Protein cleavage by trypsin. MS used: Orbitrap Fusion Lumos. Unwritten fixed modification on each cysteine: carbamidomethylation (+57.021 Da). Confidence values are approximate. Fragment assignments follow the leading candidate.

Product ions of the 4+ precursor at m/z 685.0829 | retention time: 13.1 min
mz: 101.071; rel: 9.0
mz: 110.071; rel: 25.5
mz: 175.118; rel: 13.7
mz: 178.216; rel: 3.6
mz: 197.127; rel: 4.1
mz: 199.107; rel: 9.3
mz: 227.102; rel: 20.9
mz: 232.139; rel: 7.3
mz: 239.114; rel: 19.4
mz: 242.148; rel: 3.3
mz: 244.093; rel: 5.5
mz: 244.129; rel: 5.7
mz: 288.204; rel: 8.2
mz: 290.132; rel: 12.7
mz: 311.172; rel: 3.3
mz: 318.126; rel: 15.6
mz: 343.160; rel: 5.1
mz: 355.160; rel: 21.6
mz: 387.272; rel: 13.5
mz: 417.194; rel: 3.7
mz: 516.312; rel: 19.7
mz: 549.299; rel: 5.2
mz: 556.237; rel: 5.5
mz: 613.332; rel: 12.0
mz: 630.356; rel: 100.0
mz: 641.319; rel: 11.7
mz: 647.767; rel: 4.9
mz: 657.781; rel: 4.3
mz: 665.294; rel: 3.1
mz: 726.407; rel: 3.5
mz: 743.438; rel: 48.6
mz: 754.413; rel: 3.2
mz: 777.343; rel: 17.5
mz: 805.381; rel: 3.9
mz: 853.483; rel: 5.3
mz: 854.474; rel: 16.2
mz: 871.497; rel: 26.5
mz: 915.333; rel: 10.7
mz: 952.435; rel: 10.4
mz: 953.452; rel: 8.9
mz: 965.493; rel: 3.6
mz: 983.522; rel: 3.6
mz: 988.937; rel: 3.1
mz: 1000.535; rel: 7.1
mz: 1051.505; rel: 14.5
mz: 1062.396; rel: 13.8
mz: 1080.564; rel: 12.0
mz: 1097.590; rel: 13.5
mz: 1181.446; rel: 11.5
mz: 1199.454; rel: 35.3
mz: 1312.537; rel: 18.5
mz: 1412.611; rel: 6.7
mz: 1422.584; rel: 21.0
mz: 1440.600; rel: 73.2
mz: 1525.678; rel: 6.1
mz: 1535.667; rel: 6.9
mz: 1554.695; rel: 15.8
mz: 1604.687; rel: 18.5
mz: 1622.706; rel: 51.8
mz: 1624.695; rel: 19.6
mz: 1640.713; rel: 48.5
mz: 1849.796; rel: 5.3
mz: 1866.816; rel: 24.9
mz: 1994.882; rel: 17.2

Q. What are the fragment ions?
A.
175.118,y1
288.204,y2
387.272,y3
516.312,y4
630.356,y5
743.438,y6
871.497,y7
1000.535,y8
1097.590,y9
549.299,y9++
239.114,b2
556.237,b5
915.333,b8
1062.396,b9
1199.454,b10
1312.537,b11
1440.600,b12
777.343,b13++
1640.713,b14
1866.816,b16
1994.882,b17
613.332,y5-NH3
726.407,y6-NH3
853.483,y7-H2O
854.474,y7-NH3
983.522,y8-NH3
1080.564,y9-NH3
1181.446,b10-H2O
647.767,b11-H2O++
1422.584,b12-H2O
1535.667,b13-H2O
1622.706,b14-H2O
1849.796,b16-NH3
988.937,b17-H2O++
1412.611,a12
199.107,int. PE-CO
227.102,int. PE
242.148,int. LQ
244.093,int. NE
290.132,int. TST
318.126,int. STE
343.160,int. NEV
355.160,int. PEQ
101.071,Imm-Q
110.071,Imm-H

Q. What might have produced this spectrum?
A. HTSTEEDDFHLQLSPEQINEVLR (confidence 99%)

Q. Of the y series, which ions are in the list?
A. y1, y2, y3, y4, y5, y6, y7, y8 and y9.